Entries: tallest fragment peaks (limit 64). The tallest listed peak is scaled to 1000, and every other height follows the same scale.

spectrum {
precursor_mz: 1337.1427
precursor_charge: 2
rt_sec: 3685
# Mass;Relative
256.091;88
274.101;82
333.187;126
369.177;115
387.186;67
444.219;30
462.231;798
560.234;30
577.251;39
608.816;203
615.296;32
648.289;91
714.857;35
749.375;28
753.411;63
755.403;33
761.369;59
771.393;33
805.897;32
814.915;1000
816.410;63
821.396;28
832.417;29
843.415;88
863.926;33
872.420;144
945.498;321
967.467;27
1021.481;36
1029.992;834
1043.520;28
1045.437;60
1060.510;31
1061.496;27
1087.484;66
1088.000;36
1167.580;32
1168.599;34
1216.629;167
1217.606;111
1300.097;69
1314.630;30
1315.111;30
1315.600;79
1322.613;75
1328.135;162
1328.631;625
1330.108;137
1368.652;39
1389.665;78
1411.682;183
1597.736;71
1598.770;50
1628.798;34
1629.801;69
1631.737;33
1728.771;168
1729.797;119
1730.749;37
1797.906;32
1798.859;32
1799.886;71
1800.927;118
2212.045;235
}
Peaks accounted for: 333.187 y3 +ASR | 462.231 y4 +E | 577.251 y5 +D | 648.289 y6 +A | 761.369 y7 +L | 832.417 y8 +A | 945.498 y9 +L | 1060.510 y10 +D | 1216.629 y11 +R | 608.816 y11++ | 714.857 y13++ +PD | 771.393 y14++ +L | 1628.798 y15 +S | 814.915 y15++ | 872.420 y16++ +D | 1029.992 y18++ +WE | 1087.484 y19++ +D | 274.101 b2 +(+57.02)-DT | 387.186 b3 +I | 615.296 b5 +LD | 1045.437 b8 +WED | 1728.771 b14 | 2212.045 b19 | 444.219 y4-H2O | 560.234 y5-NH3 | 1043.520 y10-NH3 | 1314.630 y12-NH3 | 1411.682 y13-NH3 | 805.897 y15-H2O++ | 863.926 y16-NH3++ | 1021.481 y18-NH3++ | 256.091 b2-H2O | 369.177 b3-H2O | 1328.135 parent-H2O++ | 1328.631 parent-NH3++
Possible identities:
* (+57.02)-DTILDWEDSLPDRDLALADEASR	long shot
* D(+57.02)TILDWEDSLPDRDLALADEASR	long shot
Precursor neutral mass: 2672.271 Da

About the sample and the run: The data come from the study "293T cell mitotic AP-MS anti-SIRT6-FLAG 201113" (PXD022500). This sample is of Homo sapiens origin. Recorded for this sample: strain: HEK293T; material: cells; treatment: paclitaxel (mitotic arrest); time: mitosis; medium: DMEM with 10% fetal bovine serum; extract: anti-FLAG immunoprecipitation, in-gel digest. The digesting enzyme was trypsin. Mass spectrometer: Q Exactive HF. Fragmentation method: HCD.